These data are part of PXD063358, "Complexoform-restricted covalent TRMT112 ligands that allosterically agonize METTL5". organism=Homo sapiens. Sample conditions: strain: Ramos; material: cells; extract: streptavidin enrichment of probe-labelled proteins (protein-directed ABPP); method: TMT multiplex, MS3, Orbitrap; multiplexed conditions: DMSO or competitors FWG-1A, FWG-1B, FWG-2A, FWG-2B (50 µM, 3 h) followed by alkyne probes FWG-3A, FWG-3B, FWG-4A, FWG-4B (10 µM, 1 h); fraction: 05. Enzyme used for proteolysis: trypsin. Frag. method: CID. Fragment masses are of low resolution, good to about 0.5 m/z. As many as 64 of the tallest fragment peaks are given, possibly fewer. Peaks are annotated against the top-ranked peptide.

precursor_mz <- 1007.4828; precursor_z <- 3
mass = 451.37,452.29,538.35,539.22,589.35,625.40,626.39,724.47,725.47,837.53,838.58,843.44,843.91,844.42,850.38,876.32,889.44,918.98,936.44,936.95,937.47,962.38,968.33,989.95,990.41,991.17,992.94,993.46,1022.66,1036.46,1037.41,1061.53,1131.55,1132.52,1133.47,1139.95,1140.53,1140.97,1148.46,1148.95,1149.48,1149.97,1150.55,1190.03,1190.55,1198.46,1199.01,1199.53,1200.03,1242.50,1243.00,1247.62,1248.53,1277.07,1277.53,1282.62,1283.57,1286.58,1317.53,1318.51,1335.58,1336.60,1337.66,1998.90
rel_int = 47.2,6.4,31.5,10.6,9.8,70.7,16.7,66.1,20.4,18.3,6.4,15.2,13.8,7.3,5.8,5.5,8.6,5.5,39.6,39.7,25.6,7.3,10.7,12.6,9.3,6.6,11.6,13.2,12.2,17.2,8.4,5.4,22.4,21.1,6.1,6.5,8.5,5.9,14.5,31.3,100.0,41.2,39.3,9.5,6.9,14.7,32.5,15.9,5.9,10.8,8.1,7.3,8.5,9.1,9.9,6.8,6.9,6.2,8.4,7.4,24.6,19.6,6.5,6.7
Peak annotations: 451.37 (y1 +K(tmtpro)); 538.35 (y2 +S); 625.40 (y3 +S); 724.47 (y4 +V); 837.53 (y5 +I); 1022.66 (y7 +GQ); 843.44 (y12^2); 936.95 (y14^2 +GE); 993.46 (y15^2 +L); 1282.62 (y20^2); 889.44 (b8); 1036.46 (b9 +F); 1335.58 (b12 +LGE); 1998.90 (b17); 1148.95 (b20^2 +GQI); 1199.01 (b21^2 +V); 1242.50 (b22^2 +S); 1131.55 (b10-18); 1317.53 (b12-18); 1139.95 (b20-18^2); 1190.03 (b21-18^2 or b21-17^2); 452.29 (y1 isotope); 539.22 (y2 isotope); 626.39 (y3 isotope); 725.47 (y4 isotope); 838.58 (y5 isotope); 1037.41 (b9 isotope); 1318.51 (b12-18 isotope); 1336.60 (b12 isotope)
Leading candidate: TIELSDDDFLGEC(cam)EC(cam)TLGQIVSSK(tmtpro) [90%]
Modified residues: carbamidomethylation on C13, carbamidomethylation on C15 and a TMTpro tag on K24; Formula: C121[13C]7H207N29[15N]2O48S2; Intensity explained: 53%; Cleavages seen: 11 of 23; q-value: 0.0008; Species: Homo sapiens